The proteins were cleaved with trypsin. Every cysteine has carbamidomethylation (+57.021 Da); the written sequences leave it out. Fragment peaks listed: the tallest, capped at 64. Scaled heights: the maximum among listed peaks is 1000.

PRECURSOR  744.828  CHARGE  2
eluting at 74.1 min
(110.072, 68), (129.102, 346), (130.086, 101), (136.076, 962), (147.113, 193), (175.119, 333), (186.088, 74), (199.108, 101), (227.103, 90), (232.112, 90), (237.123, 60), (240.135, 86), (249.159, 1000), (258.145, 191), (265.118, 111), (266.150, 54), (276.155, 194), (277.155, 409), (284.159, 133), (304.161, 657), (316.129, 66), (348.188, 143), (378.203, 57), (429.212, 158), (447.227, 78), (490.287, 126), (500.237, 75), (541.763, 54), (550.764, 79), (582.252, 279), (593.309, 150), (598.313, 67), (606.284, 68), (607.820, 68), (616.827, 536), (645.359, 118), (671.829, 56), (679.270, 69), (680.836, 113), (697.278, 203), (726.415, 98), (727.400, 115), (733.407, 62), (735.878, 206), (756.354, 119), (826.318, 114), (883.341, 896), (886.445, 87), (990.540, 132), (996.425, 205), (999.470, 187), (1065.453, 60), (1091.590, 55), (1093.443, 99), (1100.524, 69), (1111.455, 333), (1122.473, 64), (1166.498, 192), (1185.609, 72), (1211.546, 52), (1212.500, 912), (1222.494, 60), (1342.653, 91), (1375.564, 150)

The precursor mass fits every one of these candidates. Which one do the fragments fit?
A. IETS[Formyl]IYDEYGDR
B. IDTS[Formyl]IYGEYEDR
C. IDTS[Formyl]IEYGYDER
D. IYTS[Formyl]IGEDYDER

IYTS[Formyl]IGEDYDER (D).

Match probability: 90%
Marked peaks: 136.076 immonium Y, 175.119 y1+, 237.123 int. YT-CO, 249.159 a2+, 265.118 int. YT, 277.155 b2+, 304.161 y2+, 378.203 b3+, 582.252 y4+, 679.270 y5-H2O+, 697.278 y5+, 826.318 y6+, 883.341 y7+, 996.425 y8+, 1093.443 y9-H2O+, 1111.455 y9+, 1212.500 y10+, 1375.564 y11+